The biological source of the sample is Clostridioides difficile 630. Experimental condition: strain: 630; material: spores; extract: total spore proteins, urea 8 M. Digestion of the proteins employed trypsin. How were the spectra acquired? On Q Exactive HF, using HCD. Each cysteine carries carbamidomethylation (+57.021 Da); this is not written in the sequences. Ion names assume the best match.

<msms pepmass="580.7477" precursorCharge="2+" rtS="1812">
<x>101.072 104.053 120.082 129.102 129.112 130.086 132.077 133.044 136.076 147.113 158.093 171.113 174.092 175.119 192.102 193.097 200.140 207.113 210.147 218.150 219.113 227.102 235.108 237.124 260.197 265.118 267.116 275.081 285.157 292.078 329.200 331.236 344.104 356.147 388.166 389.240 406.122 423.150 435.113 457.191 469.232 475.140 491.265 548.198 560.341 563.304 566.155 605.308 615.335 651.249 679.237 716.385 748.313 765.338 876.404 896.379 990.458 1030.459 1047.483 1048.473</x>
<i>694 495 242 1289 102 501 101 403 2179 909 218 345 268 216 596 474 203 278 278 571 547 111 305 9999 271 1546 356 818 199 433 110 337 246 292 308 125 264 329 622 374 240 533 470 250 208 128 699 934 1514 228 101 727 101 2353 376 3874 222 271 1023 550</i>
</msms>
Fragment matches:
mz,ion
237.12,a2
896.38,y7
765.34,y6
136.08,imm Y
265.12,b2
129.10,y1-H2O
605.31,y5
147.11,y1
275.08,int(CN)
566.16,int(MCNC)
435.11,int(CNC)
218.15,y2
130.09,y1-NH3
104.05,imm M
491.27,y4
292.08,int(MC)
133.04,imm C(cam)
331.24,y3
388.17,int(NCI)
406.12,int(MCN)
548.20,int(CNCI)
200.14,y2-H2O
748.31,y6-NH3
Peptide matches:
#1 TYMCNCIAK (near certain)
Share of listed intensity explained: 69% | Bond coverage: 7 of 8 | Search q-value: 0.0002 | Protein: Helicase loader ATPase, dnaI (dnaI, Q181Q5) | Protein's organism: Clostridioides difficile | Observed mass: 1159.481 Da | Stretches of unproven order: T1-Y2